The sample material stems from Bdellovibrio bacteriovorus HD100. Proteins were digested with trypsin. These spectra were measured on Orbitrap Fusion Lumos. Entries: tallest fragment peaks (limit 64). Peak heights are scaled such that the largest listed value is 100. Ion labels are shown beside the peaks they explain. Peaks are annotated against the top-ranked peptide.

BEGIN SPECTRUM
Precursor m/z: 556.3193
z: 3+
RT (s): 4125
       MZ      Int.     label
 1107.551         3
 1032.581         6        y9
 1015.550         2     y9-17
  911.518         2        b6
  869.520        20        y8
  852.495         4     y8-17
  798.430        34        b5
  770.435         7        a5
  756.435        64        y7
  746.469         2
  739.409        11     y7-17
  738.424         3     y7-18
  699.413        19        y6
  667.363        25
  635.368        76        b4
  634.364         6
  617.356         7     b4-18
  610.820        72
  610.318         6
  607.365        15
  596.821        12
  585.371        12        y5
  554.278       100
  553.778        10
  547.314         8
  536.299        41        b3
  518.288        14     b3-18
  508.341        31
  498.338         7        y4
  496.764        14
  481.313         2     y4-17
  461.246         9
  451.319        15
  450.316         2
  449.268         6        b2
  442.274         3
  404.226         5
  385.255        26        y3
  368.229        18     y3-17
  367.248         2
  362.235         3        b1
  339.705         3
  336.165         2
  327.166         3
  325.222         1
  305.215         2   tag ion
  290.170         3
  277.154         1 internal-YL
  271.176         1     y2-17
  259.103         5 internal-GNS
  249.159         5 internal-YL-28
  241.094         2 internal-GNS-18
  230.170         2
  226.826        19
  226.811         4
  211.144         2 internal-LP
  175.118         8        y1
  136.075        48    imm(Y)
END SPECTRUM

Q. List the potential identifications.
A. {"[TMTpro]-GSSVYLGNSLPIR": 0.99}

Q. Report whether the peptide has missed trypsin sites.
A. None present.

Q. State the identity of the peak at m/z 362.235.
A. The signal at m/z 362.235 is annotated b1: the first residue (G), charge 1+.

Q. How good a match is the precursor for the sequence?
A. With a calculated m/z of 556.3198, the error comes to -0.8 ppm.

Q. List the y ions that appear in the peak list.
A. y1, y3, y4, y5, y6, y7, y8 and y9.